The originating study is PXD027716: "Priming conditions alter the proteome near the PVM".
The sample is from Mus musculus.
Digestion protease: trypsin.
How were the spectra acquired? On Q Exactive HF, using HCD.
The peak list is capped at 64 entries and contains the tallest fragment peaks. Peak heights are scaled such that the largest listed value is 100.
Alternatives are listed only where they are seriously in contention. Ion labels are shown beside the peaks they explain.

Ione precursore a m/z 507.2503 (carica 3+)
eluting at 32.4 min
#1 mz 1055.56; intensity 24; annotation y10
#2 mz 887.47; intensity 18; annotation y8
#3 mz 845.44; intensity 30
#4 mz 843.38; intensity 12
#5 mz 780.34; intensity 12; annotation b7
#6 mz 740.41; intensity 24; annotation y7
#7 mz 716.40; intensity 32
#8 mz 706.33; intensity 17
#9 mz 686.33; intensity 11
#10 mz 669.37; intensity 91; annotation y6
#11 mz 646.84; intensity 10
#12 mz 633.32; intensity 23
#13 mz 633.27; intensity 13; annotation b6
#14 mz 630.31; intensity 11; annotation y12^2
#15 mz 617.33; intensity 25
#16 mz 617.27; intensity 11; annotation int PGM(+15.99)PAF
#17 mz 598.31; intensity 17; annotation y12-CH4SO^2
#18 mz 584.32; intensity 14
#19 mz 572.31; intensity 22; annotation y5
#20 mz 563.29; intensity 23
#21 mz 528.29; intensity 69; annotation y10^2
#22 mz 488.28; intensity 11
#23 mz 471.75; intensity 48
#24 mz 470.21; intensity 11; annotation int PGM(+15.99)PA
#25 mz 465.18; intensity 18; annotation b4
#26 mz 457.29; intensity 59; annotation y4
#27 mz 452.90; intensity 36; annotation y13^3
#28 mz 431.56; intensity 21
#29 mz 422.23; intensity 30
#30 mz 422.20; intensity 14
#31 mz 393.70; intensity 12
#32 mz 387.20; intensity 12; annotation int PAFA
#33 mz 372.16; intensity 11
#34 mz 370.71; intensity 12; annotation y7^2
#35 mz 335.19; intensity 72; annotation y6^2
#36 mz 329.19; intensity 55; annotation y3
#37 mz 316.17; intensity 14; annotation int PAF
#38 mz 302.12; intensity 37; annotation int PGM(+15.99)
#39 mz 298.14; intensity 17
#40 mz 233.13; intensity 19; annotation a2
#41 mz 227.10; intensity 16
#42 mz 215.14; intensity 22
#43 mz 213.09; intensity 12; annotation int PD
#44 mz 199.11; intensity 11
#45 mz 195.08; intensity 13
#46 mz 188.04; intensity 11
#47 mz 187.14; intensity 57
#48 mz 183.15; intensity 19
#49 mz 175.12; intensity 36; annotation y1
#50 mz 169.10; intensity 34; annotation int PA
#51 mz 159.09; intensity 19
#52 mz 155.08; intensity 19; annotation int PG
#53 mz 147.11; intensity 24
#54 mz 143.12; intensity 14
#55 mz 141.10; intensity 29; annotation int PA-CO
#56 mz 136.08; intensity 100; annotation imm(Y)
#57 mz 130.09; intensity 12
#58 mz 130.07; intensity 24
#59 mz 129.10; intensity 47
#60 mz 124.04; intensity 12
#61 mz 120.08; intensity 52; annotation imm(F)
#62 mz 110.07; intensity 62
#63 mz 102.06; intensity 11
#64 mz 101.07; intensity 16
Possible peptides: {"YPGM(+15.99)PAFAPDKPGR": "high, 99%"}
Molecular formula: C69H102N18O19S; Precursor error: +0.1 ppm